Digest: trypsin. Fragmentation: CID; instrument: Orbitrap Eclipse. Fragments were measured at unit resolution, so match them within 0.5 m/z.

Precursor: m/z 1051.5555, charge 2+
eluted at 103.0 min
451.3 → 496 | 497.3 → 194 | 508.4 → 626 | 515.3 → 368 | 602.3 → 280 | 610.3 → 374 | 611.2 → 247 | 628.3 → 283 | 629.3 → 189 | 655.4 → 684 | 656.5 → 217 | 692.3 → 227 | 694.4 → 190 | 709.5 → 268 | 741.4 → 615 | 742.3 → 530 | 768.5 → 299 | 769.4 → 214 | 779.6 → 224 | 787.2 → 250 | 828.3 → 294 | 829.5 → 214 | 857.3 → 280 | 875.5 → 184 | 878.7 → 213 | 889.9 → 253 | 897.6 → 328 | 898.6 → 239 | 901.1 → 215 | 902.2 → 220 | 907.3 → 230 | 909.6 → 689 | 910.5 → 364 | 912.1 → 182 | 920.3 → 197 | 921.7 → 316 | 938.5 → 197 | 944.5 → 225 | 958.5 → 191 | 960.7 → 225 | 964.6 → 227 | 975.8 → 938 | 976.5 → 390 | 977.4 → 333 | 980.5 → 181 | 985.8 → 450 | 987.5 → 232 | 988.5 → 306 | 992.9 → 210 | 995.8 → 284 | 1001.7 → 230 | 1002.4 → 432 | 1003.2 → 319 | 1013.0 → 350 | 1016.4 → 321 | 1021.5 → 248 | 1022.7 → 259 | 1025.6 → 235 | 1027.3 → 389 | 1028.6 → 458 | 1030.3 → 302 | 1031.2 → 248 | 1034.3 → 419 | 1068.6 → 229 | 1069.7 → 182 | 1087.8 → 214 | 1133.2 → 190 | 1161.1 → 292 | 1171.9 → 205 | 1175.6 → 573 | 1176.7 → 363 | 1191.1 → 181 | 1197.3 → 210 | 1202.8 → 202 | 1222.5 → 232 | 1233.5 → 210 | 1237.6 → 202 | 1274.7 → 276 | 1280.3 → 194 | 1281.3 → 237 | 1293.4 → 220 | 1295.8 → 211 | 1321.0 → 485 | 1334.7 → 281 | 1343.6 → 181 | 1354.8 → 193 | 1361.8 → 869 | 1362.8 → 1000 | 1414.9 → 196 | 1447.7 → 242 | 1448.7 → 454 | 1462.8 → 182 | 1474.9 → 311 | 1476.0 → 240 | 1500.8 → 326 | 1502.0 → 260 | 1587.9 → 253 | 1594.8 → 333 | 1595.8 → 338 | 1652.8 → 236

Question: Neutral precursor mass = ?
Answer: It is 2101.096 Da, since (m/z − 1.00728) × 2 gives that value.

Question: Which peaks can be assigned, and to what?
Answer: y_1 at 451.3, b_5-H2O at 497.3, y_2 at 508.4, b_5 at 515.3, b_6-H2O at 610.3, b_6 at 628.3, y_3 at 655.4, y_3 M+1 at 656.5, b_7 at 741.4, y_4 at 768.5, b_8 at 828.3, y_5 at 897.6, y_5 M+1 at 898.6, y_13 2+ at 902.2, y_7 at 1175.6, y_7 M+1 at 1176.7, y_8 at 1274.7, b_12 at 1334.7, y_9 at 1361.8, b_13 at 1447.7, y_10 at 1474.9, y_10 M+1 at 1476.0, y_11 at 1587.9, b_14 at 1594.8, b_14 M+1 at 1595.8

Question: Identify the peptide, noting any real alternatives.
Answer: [Acetyl]-AEGNTLISVDYEIFGK[TMTpro]
Posterior probability: 99%
Lower-ranked matches: none found

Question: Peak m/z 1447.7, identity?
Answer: The peak at m/z 1447.7 comes from b_13, that is, the first 13 residues (AEGNTLISVDYEI), charge 1+.